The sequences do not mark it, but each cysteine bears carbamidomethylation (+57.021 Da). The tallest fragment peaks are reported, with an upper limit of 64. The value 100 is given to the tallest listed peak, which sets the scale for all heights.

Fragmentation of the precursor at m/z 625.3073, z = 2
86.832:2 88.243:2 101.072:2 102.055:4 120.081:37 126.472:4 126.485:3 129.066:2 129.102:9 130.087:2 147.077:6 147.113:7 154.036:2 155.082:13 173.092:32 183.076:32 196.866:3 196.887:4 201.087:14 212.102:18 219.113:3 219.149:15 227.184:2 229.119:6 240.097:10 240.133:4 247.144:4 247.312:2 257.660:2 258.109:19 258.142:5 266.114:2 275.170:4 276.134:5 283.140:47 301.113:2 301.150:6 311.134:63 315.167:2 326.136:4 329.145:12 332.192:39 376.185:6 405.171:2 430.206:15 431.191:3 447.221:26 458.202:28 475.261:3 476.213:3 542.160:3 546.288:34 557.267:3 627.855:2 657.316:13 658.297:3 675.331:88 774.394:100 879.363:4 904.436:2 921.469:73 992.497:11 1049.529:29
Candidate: EAGAFVEVDGQK
Reliability: 0.99
Runners-up: nothing close
Modifications: none | Elemental formula: C54H84N14O20 | Calculated monoisotopic mass: 1248.5986 Da | Precursor mass error: +1.1 ppm | Share of listed intensity explained: 83% | Source protein: 3-oxoacyl-[acyl-carrier-protein] reductase (SMACR_08576, A0A8S8ZXY4) | Protein's organism: Sordaria macrospora | Order taken from the database: E1-A2
Peak labels: 147.113 [y1+], 275.170 [y2+], 332.192 [y3+], 447.221 [y4+], 546.288 [y5+], 675.331 [y6+], 774.394 [y7+], 921.469 [y8+], 992.497 [y9+], 1049.529 [y10+], 201.087 [b2+], 258.109 [b3+], 329.145 [b4+], 476.213 [b5+], 129.102 [y1-H2O+], 130.087 [y1-NH3+], 258.142 [y2-NH3+], 315.167 [y3-NH3+], 657.316 [y6-H2O+], 658.297 [y6-NH3+], 904.436 [y8-NH3+], 183.076 [b2-H2O+], 240.097 [b3-H2O+], 311.134 [b4-H2O+], 458.202 [b5-H2O+], 557.267 [b6-H2O+], 102.055 [a1+], 173.092 [a2+], 301.150 [a4+], 129.066 [AG internal], 219.113 [AF internal], 219.149 [FV-CO internal], 229.119 [VE internal], 247.144 [FV internal], 276.134 [GAF internal], 301.113 [DGQ internal], 376.185 [FVE internal], 101.072 [imm(Q)], 120.081 [imm(F)]

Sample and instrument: Species: Sordaria macrospora. Recorded for this sample: strain: R19027 (wild type); genotype: wild type; genome: PRJNA391581; material: mycelium; time: 7 days; medium: BMM liquid medium; method: trypsin digestion, pH 8. The protease here was trypsin.